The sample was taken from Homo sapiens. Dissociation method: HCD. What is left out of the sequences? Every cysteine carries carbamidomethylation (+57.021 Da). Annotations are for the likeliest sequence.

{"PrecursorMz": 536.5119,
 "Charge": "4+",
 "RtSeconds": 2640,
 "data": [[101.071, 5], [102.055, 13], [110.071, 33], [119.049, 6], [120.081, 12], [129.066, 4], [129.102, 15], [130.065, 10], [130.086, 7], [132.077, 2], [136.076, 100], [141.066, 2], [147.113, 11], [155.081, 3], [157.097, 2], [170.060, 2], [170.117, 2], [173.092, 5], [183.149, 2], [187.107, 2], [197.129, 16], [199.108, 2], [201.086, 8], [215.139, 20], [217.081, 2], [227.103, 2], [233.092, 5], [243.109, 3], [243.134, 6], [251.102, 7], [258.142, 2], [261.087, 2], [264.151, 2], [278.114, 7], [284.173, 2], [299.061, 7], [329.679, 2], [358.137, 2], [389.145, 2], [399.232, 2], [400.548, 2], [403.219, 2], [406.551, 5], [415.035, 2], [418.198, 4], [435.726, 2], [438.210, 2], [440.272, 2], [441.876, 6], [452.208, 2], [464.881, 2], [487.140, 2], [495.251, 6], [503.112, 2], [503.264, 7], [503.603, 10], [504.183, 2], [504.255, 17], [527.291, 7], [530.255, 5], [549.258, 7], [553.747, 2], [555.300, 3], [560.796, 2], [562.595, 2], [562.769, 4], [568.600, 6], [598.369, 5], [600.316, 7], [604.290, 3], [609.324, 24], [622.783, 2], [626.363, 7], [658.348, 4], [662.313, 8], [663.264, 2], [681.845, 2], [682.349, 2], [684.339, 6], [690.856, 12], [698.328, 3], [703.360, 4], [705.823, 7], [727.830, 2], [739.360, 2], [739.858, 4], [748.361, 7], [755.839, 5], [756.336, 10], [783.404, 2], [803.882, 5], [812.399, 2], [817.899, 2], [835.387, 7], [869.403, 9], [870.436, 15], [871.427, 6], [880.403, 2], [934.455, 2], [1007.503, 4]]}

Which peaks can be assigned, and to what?
147.113: y1, 284.173: y2, 440.272: y3, 555.300: y4, 684.339: y5, 783.404: y6, 870.436: y7, 435.726: y7^2, 1007.503: y8, 504.255: y8^2, 560.796: y9^2, 609.324: y10^2, 406.551: y10^3, 690.856: y11^2, 748.361: y12^2, 812.399: y13^2, 243.134: b2, 129.102: y1-H2O, 130.086: y1-NH3, 495.251: y8-H2O^2, 600.316: y10-H2O^2, 681.845: y11-H2O^2, 682.349: y11-NH3^2, 739.360: y12-H2O^2, 739.858: y12-NH3^2, 803.882: y13-NH3^2, 102.055: a1, 215.139: a2, 187.107: internal SV, 243.109: internal NQ, 278.114: internal YN, 358.137: internal NQD, 101.071: imm Q, 110.071: imm H, 136.076: imm Y

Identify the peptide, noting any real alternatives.
  ELYNQDYPIHSVEDRHK 0.99

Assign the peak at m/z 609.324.
The signal at m/z 609.324 is annotated y10^2: the last 10 residues (PIHSVEDRHK), charge 2+.